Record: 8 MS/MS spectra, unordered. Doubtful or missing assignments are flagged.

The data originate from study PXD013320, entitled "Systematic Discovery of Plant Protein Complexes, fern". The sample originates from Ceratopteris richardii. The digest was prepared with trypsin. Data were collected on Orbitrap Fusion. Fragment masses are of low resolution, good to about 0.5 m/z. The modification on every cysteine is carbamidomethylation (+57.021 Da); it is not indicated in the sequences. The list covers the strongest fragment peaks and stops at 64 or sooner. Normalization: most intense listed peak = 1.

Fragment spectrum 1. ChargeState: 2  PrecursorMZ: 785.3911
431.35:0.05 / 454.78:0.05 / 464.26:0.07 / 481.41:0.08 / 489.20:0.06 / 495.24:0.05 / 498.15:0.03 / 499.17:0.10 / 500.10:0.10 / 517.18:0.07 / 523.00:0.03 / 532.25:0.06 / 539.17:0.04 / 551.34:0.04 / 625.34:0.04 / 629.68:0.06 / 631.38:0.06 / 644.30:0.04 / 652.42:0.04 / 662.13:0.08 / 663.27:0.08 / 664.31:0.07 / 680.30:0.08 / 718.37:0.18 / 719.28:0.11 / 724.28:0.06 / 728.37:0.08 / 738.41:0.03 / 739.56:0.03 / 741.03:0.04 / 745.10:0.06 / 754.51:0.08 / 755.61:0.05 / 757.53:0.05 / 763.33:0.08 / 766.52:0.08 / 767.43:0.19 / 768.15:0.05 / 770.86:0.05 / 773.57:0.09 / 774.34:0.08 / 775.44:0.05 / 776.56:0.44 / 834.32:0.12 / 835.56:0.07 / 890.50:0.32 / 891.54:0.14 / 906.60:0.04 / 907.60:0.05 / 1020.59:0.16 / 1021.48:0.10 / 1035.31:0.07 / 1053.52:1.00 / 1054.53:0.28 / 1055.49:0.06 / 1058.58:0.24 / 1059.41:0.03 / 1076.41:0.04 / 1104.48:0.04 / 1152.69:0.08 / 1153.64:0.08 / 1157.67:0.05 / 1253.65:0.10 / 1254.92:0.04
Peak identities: 431.35 -> y4 | 489.20 -> a5 | 499.17 -> b5-H2O | 500.10 -> b5-NH3 | 517.18 -> b5 | 532.25 -> y5 | 631.38 -> y6 | 662.13 -> b6-H2O | 680.30 -> b6 | 718.37 -> y7 | 719.28 -> y7 M+1 | 763.33 -> b7-H2O | 776.56 -> p-H2O^2+ | 834.32 -> b8-H2O | 890.50 -> y9 | 891.54 -> y9 M+1 | 1020.59 -> b10-H2O | 1053.52 -> y10 | 1054.53 -> y10 M+1 | 1152.69 -> y11 | 1253.65 -> y12
Top candidate: SNN[Deamidated]TVYTASVTGQVK (50%); SN[Deamidated]NTVYTASVTGQVK (50%)
Localization is not certain.

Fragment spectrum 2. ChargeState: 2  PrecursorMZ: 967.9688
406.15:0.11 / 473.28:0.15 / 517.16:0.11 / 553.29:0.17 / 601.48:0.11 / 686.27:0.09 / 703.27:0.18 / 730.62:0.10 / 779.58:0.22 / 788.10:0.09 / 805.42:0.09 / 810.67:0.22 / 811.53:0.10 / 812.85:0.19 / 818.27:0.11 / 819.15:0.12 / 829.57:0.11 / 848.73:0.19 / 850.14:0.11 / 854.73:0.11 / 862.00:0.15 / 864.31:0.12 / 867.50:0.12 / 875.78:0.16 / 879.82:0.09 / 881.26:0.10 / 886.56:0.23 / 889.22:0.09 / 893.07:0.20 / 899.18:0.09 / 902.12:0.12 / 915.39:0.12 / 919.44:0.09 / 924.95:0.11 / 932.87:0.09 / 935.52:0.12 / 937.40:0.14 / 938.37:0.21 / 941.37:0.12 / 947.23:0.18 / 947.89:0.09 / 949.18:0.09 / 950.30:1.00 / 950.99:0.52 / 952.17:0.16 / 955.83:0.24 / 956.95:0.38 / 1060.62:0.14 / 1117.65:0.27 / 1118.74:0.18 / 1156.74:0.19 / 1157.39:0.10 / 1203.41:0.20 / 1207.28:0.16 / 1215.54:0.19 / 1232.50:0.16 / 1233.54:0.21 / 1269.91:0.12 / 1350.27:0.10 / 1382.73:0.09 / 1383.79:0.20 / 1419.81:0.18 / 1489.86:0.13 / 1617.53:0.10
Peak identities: 406.15 -> y4 | 517.16 -> b5 | 553.29 -> y5 | 686.27 -> b6-NH3 | 703.27 -> b6 | 779.58 -> y7 | 818.27 -> b7 | 1060.62 -> y10 | 1117.65 -> y11 | 1118.74 -> y11 M+1 | 1156.74 -> b11 | 1232.50 -> y12 | 1382.73 -> b13 | 1489.86 -> y14
Top candidate: GQMEAWDGPALLLFSN[Deamidated]GK (90%)

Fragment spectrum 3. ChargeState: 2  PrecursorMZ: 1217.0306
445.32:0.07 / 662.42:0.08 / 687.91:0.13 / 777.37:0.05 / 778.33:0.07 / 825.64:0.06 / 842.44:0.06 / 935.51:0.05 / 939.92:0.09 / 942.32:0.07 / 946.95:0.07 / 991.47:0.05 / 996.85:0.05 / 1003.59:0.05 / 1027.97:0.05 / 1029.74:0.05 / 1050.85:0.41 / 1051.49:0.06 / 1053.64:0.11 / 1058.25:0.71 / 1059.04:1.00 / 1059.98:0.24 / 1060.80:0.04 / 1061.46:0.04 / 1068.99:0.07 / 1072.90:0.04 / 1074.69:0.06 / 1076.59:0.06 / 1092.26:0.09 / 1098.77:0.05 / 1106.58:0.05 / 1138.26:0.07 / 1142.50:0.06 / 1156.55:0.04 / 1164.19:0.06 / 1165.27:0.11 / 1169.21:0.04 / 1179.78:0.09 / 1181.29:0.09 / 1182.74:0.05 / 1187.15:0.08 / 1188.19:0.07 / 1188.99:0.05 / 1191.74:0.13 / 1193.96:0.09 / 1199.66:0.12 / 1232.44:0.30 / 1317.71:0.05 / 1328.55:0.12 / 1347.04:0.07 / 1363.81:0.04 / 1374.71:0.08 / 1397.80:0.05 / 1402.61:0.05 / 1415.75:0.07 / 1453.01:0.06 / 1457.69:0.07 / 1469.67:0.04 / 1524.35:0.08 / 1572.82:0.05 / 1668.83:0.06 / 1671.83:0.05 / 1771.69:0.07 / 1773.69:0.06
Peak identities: 662.42 -> y6 | 687.91 -> y14-H2O^2+ | 777.37 -> y7 | 935.51 -> y9 | 1050.85 -> y20^2+ | 1156.55 -> b10 | 1179.78 -> y22-H2O^2+ | 1328.55 -> b12 | 1374.71 -> y14-H2O | 1771.69 -> b17
Top candidate: GEFPGDYGW[Dioxidation]DTAGLSADPEAFAK (35%)

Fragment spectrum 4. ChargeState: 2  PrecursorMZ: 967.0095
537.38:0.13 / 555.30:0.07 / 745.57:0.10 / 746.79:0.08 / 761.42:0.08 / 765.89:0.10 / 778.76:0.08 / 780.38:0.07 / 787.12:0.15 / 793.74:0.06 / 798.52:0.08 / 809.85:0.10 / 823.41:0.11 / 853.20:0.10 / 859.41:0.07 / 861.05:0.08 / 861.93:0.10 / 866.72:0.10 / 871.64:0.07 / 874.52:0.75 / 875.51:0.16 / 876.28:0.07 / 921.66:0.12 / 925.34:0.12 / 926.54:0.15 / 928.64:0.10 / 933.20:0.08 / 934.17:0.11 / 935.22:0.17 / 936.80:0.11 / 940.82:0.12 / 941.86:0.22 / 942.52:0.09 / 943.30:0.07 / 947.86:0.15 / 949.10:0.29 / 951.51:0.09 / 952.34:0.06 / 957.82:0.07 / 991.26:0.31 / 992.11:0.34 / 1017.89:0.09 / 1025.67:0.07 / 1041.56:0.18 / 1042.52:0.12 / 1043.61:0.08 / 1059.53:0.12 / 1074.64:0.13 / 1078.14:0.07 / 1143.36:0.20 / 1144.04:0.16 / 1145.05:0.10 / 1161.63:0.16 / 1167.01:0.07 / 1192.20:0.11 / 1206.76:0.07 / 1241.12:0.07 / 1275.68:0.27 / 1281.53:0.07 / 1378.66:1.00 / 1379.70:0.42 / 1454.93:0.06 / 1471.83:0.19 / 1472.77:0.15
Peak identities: 859.41 -> b8 | 874.52 -> y8 | 875.51 -> y8 M+1 | 942.52 -> b9-H2O | 1041.56 -> b10-H2O | 1059.53 -> b10 | 1074.64 -> y10 | 1161.63 -> y11 | 1275.68 -> y12 | 1454.93 -> y14-NH3 | 1471.83 -> y14 | 1472.77 -> y14 M+1
Top candidate: M[Oxidation]ISNPVNSTVPIAAEVFK (90%)

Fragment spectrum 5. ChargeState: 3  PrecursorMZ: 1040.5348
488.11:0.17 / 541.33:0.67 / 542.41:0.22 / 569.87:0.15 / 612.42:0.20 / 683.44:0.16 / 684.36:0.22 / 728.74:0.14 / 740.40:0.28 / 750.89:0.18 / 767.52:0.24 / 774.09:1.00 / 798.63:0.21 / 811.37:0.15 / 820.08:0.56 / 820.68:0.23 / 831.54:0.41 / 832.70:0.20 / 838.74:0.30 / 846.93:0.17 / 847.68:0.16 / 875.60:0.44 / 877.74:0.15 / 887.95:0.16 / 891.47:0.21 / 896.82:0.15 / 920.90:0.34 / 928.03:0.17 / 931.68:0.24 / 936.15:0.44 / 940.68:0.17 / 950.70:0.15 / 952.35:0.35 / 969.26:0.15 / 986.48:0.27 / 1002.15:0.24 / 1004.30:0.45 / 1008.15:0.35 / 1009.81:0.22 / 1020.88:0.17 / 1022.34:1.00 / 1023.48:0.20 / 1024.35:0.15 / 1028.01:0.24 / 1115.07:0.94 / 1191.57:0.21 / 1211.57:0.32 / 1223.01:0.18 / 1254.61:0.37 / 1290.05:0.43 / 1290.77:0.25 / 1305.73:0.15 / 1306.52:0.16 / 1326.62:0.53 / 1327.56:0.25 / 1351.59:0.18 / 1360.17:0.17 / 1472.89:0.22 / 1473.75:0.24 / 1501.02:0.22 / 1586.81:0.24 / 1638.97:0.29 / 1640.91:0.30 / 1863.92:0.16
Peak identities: 541.33 -> y5 | 542.41 -> y5 M+1 | 612.42 -> y6 | 683.44 -> y7 | 740.40 -> y8 | 887.95 -> y20-H2O^2+ | 896.82 -> y20^2+ | 1290.05 -> b28^2+ | 1326.62 -> b13 | 1327.56 -> b13 M+1 | 1360.17 -> y29^2+ | 1472.89 -> b32^2+ | 1473.75 -> b14 | 1586.81 -> b15
Top candidate: SAIQEAVTNAELVFITAGM[Oxidation]GGGTGSGAAPVVAR as its M+1 isotope (90%)

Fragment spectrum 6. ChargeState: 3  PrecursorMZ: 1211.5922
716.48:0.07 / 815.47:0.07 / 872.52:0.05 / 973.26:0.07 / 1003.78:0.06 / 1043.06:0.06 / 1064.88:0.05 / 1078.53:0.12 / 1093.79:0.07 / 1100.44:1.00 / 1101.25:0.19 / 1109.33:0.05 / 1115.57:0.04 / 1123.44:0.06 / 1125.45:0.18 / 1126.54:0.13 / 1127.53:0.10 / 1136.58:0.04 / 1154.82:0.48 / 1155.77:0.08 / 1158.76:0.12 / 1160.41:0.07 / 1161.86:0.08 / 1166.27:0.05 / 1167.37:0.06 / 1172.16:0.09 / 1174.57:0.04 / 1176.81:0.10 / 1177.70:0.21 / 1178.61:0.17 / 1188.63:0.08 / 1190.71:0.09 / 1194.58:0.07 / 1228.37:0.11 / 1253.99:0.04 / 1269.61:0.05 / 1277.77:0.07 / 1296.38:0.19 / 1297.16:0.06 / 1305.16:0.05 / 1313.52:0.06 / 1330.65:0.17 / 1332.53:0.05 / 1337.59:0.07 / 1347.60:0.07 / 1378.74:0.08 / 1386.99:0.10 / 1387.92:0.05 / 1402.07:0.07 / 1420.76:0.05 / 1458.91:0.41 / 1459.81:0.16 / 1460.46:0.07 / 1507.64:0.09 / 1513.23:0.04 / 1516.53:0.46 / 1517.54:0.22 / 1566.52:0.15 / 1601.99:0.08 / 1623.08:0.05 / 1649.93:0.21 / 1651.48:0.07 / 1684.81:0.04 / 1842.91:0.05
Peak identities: 716.48 -> b7 | 1093.79 -> b20^2+ | 1100.44 -> y30^3+ | 1154.82 -> y31^3+ | 1158.76 -> y20^2+ | 1296.38 -> y23^2+ | 1330.65 -> y12-NH3 | 1347.60 -> y12 | 1458.91 -> y26^2+ | 1507.64 -> y27-H2O^2+ or y27-NH3^2+ | 1516.53 -> y27^2+ | 1649.93 -> y30^2+ | 1684.81 -> b31-H2O^2+ | 1842.91 -> y16
Top candidate: GIYPAVDPLDSTSTMLQPWIVGEEHYETAQGVK as its M+1 isotope (80%); GIYPAVDPLDSTSTMLQ[Deamidated]PWIVGEEHYETAQGVK (10%)
Either deamidation, or the instrument picked a heavier isotope.

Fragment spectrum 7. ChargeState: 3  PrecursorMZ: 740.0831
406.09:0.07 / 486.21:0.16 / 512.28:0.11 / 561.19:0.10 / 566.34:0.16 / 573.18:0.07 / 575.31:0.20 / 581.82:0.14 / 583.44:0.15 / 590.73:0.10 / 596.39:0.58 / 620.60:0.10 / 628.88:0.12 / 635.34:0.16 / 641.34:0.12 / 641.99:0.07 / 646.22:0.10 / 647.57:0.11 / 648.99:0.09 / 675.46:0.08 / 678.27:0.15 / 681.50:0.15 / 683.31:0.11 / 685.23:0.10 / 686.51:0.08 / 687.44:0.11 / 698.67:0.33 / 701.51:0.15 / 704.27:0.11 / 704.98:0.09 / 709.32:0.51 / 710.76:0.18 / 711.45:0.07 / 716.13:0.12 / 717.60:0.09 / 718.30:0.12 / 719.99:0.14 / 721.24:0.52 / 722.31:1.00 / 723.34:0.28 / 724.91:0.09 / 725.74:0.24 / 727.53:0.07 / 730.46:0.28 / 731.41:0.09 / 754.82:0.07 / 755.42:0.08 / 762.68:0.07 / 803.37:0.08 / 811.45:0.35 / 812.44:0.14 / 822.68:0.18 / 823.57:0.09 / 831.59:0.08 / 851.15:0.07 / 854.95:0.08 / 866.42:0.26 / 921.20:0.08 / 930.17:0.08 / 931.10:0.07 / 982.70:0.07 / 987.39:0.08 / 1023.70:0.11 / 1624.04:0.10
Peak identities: 486.21 -> b4 | 566.34 -> b5-NH3 | 583.44 -> b5 or b11-H2O^2+ | 596.39 -> y6 | 648.99 -> b12^2+ | 698.67 -> b13^2+ | 709.32 -> y7 | 725.74 -> y14^2+ | 754.82 -> b14^2+ | 811.45 -> b15^2+ | 822.68 -> y8 | 823.57 -> y8 M+1 | 851.15 -> b16-H2O^2+ | 866.42 -> b8
Top candidate: DQLEPALVGMELVIIPAGVPR as its M+1 isotope (99%)

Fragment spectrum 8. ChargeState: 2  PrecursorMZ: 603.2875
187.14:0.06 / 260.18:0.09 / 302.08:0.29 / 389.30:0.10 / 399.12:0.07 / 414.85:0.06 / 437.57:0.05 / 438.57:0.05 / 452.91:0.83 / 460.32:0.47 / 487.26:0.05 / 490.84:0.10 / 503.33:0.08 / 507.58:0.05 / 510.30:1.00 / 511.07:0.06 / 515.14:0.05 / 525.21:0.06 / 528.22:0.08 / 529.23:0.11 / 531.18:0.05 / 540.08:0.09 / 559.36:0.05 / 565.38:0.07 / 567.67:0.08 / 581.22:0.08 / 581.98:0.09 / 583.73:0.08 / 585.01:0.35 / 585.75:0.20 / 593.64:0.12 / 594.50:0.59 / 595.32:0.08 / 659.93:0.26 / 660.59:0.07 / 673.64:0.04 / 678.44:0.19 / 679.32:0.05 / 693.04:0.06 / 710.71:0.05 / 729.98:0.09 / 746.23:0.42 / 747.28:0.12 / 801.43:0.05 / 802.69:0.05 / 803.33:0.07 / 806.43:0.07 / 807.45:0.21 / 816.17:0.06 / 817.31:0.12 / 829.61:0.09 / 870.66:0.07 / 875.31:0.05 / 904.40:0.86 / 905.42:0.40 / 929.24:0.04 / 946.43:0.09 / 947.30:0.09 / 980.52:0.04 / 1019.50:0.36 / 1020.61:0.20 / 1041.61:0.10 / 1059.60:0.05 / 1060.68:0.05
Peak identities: 187.14 -> b2 | 260.18 -> y2 | 302.08 -> b3 | 389.30 -> y3 | 399.12 -> b4 | 452.91 -> y8^2+ | 460.32 -> y4 | 510.30 -> y9^2+ | 528.22 -> b5 | 581.22 -> b6-H2O | 594.50 -> p-H2O^2+ | 678.44 -> y6 | 679.32 -> y6 M+1 | 746.23 -> b7 | 747.28 -> b7 M+1 | 807.45 -> y7 | 817.31 -> b8 | 904.40 -> y8 | 905.42 -> y8 M+1 | 946.43 -> b9 | 1019.50 -> y9 | 1020.61 -> y9 M+1 | 1059.60 -> b10
Top candidate: ADDPEAFAELK (99%)